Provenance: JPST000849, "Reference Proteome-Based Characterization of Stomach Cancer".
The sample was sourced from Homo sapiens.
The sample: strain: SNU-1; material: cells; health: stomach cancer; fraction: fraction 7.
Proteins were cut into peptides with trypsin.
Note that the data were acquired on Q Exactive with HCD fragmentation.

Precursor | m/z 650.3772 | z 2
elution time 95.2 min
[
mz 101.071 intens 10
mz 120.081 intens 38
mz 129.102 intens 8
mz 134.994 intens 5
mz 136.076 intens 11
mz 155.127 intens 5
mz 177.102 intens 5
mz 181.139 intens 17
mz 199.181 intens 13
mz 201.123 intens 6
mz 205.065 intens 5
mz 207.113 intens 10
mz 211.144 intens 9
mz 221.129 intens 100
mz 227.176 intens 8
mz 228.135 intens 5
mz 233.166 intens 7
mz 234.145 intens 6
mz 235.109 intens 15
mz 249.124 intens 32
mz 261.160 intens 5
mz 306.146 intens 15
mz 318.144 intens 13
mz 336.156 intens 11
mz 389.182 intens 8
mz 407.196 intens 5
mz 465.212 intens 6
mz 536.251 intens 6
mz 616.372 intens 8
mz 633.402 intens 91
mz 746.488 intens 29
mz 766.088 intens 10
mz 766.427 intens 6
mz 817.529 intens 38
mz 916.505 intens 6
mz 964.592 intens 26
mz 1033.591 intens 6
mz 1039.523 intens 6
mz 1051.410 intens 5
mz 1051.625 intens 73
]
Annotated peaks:
y1 +R[Label:13C(6)]	181.139
y5	633.402
y6 +I	746.488
y7 +A	817.529
y8 +F	964.592
y9 +S	1051.625
b2 +TF	249.124
b3 +S	336.156
y5-NH3	616.372
b3-H2O	318.144
b4-H2O	465.212
b5-H2O	536.251
a2	221.129
int(LI-CO)	199.181
int(FS-CO)	207.113
int(IP)	211.144
int(LI)	227.176
int(FS)	235.109
int(SFA)	306.146
Imm-F	120.081
Proposed peptide: TFSFAIPLIER[Label:13C(6)]
Assignment confidence: near certain
Modifications: a heavy SILAC label on R11 | Calculated monoisotopic mass: 1298.7330 Da | Explained intensity: 81% | Bond coverage: 6 of 10 | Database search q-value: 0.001 | Measured neutral mass: 1298.740 Da | Stretches of unproven order: T1-F2, P7-E10